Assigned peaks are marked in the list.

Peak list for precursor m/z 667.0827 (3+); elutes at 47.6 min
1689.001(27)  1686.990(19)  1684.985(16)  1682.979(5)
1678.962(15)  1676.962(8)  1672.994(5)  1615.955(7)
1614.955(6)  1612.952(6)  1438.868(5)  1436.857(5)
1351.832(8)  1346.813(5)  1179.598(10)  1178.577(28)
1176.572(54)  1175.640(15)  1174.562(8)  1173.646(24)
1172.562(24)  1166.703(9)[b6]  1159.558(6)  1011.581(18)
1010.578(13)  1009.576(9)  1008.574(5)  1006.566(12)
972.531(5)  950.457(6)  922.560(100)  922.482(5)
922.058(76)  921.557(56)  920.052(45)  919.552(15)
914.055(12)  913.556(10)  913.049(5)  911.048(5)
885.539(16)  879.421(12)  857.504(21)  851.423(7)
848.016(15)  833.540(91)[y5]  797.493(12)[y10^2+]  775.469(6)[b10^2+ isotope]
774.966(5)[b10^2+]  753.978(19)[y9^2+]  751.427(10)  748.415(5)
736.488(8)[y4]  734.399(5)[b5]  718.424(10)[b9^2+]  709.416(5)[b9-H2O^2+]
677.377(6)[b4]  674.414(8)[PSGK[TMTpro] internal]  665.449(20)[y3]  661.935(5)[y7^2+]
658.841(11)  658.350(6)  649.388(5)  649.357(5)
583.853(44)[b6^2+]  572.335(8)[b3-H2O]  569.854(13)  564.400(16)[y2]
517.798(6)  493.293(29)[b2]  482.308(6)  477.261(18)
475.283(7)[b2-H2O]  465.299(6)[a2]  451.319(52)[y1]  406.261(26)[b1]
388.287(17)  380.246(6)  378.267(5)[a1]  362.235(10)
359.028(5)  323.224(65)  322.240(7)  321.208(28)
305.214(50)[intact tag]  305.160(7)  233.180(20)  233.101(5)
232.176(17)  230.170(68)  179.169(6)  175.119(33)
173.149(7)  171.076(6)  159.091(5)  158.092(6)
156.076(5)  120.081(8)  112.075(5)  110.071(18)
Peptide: [TMTpro]-TSPSGK[TMTpro]PATLK[TMTpro] - 99%
Modifications: a TMTpro tag on the N-terminus, a TMTpro tag on K6 and a TMTpro tag on K11 | Calculated mass: 1998.2295 Da | Precursor error: -1.6 ppm | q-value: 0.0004 | Species: Homo sapiens | Neutral mass: 1998.226 Da

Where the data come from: The sample under study is from Homo sapiens. Proteolytic enzyme: trypsin. Mass spectrometer: Orbitrap Exploris 480. Fragmentation method: HCD.